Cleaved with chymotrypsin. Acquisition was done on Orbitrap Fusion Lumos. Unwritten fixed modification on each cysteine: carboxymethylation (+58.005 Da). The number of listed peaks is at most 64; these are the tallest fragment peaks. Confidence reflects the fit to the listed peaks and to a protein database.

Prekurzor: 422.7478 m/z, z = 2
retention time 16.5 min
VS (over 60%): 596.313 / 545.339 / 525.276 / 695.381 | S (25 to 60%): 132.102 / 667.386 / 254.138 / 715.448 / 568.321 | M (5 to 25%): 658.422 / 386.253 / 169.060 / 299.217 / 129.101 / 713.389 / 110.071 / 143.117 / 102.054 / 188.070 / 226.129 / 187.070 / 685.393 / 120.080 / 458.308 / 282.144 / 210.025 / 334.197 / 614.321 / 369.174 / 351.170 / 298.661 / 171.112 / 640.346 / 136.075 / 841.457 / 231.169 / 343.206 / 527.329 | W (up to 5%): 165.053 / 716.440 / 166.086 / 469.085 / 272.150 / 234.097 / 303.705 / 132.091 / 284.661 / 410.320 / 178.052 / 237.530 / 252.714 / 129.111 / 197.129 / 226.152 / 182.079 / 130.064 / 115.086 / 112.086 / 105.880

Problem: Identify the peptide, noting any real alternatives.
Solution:
1. EGISRAVL 0.99

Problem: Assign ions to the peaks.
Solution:
132.102	y1
231.169	y2
458.308	y4
545.339	y5
658.422	y6
715.448	y7
187.070	b2
272.150	b5++
614.321	b6
713.389	b7
527.329	y5-H2O
169.060	b2-H2O
282.144	b3-H2O
369.174	b4-H2O
525.276	b5-H2O
596.313	b6-H2O
298.661	b6-H2O++
695.381	b7-H2O
102.054	a1
685.393	a7
143.117	int. GI-CO
171.112	int. GI
112.086	Imm-R-NH3
129.111	Imm-R

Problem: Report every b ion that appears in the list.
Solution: b2, b5, b6 and b7.